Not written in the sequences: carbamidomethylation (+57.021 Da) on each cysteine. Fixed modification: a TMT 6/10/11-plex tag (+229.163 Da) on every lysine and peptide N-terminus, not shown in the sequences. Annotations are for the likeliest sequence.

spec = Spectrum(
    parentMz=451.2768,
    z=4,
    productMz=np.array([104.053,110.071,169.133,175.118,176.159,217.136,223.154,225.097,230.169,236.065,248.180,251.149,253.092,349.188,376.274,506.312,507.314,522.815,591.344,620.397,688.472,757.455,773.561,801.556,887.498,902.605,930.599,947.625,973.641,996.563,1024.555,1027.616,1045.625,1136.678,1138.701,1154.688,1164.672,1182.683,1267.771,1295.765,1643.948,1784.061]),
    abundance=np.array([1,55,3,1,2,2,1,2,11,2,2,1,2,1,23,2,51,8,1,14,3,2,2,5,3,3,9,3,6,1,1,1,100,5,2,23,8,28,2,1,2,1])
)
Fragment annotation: y1 +K = 376.274, y2 +M = 507.314, y3 +L = 620.397, y4 +H = 757.455, b2 +TK = 688.472, b3 +L = 801.556, b4 +E = 930.599, b5 +D = 1045.625, b6 +H = 1182.683, b7 +L = 1295.765, b5-H2O = 1027.616, b6-H2O = 1164.672, a3 = 773.561, a4 = 902.605, a6 = 1154.688, a7 = 1267.771, int HL-CO = 223.154, int DH-CO = 225.097, int HL = 251.149, int DH = 253.092, immonium M = 104.053, immonium H = 110.071, whole tag = 230.169
Suggested sequence: TKLEDHLMK (confident)
Modifications: only the fixed ones
Chemical formula: C72[13C]12H143N16[15N]3O21S
Precursor error: +2.3 ppm
Matched intensity: 88%
Backbone bonds with an ion: 7 of 8
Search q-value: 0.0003
Protein: Tektin (NEMVEDRAFT_v1g243989, A7SAK1)
Residues: 276-284
Organism: Nematostella vectensis
Measured neutral mass: 1801.078 Da
Residues whose order the peaks leave open: T1-K2

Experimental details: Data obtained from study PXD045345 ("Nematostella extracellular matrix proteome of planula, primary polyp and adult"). Sampled organism(s): Nematostella vectensis. Experimental condition: material: decellularized mesoglea (extracellular matrix). Proteolytic enzyme: trypsin. The mass spectrometer used for acquisition was Q Exactive.